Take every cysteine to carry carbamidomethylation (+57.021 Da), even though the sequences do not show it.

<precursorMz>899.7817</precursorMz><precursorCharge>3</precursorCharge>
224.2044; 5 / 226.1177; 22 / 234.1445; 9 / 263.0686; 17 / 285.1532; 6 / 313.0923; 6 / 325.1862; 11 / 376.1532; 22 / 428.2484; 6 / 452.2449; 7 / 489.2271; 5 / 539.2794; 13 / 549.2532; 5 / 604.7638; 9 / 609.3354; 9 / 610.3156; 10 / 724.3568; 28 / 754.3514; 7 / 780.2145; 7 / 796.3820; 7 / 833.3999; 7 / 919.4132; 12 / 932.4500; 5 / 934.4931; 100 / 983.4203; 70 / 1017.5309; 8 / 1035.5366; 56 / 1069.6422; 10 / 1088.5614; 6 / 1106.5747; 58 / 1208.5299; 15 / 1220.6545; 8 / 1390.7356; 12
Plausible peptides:
1) M(ox)DIIQHGGDPQVGNLATPINASAFSK (prob. 99%)
Theoretical neutral mass: 2696.3228 Da; Matched intensity: 88%; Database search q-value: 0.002; Protein: Photosystem I reaction center subunit XI (psaL, Q54753); Protein positions: 1-26; Order not fixed by the main ion series: M1-D2, Q5-H6, G7-D9, P10-Q11, G13-L15, P18-I19, A23-F24, S25-K26
Marked peaks:
224.2044; 5 <unknown> / 226.1177; 22 <int. PQ> / 234.1445; 9 <y2> / 263.0686; 17 <b2> / 285.1532; 6 <int. QVG> / 313.0923; 6 <unknown> / 325.1862; 11 <int. PQV> / 376.1532; 22 <b3> / 428.2484; 6 <unknown> / 452.2449; 7 <y4> / 489.2271; 5 <b4> / 539.2794; 13 <y5> / 549.2532; 5 <unknown> / 604.7638; 9 <b11(2+)> / 609.3354; 9 <int. PQVGNL> / 610.3156; 10 <y6> / 724.3568; 28 <y7> / 754.3514; 7 <b6> / 780.2145; 7 <unknown> / 796.3820; 7 <b15(2+)> / 833.3999; 7 <unknown> / 919.4132; 12 <unknown> / 932.4500; 5 <unknown> / 934.4931; 100 <y9> / 983.4203; 70 <b9> / 1017.5309; 8 <y10-18> / 1035.5366; 56 <y10> / 1069.6422; 10 <unknown> / 1088.5614; 6 <y11-18> / 1106.5747; 58 <y11> / 1208.5299; 15 <b11> / 1220.6545; 8 <unknown> / 1390.7356; 12 <y14>

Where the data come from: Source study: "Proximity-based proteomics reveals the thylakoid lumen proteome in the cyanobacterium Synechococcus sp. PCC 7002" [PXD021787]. Species in the dataset: Synechococcus sp. and Picosynechococcus sp. PCC 7002. Experimental condition: strain: PCC 7002; material: cells; medium: A+ medium, 37 °C, continuous light; treatment: biotin-phenol 2.5 mM 30 min then H2O2 10 mM 1 min (APEX2 labelling); extract: streptavidin enrichment of biotinylated proteins, on-bead trypsin digest. Proteins were digested with trypsin. Spectra from Q Exactive HF-X. Note that fragments of known charge are reported as if singly charged.